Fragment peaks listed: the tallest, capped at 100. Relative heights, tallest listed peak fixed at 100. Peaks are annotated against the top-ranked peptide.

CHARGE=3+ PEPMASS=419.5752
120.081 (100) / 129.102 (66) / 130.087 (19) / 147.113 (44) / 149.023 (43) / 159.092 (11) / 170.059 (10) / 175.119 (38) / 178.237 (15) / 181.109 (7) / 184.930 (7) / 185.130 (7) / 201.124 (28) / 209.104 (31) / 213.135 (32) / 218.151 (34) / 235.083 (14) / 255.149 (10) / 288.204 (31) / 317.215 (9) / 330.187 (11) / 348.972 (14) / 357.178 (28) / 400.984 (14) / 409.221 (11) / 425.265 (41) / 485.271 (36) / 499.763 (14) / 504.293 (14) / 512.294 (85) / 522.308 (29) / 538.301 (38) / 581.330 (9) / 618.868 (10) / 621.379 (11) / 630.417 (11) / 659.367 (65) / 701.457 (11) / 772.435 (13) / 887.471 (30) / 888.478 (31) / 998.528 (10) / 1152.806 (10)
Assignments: 175.119: y1; 288.204: y2; 425.265: y3; 213.135: y3++; 512.294: y4; 659.367: y5; 330.187: y5++; 772.435: y6; 887.471: y7; 485.271: b4; 499.763: y8-NH3++; 581.330: b5-NH3; 357.178: LQD internal; 120.081: imm F; 888.478: y7 isotope
First choice: KLQDIFSHIR
P(correct): 0.99
Modified residues: none; Chemical formula: C57H93N17O15; Share of listed intensity explained: 51%; Bond coverage: 7 of 9; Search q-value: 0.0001

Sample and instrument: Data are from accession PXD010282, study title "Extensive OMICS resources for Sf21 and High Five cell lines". Organisms in this study: Spodoptera frugiperda and Trichoplusia ni. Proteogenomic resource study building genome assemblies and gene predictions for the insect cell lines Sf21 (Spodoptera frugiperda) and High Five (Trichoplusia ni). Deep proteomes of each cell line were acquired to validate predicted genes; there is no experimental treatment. Experimental condition: strain: High Five; material: cells; extract: tryptic peptides, high pH reversed-phase prefractionated; method: MaxQuant Andromeda peak list, HCD FTMS. Protein digestion was performed with trypsin. Multiply charged fragments may be listed at their singly charged m/z, since the data were charge-deconvoluted.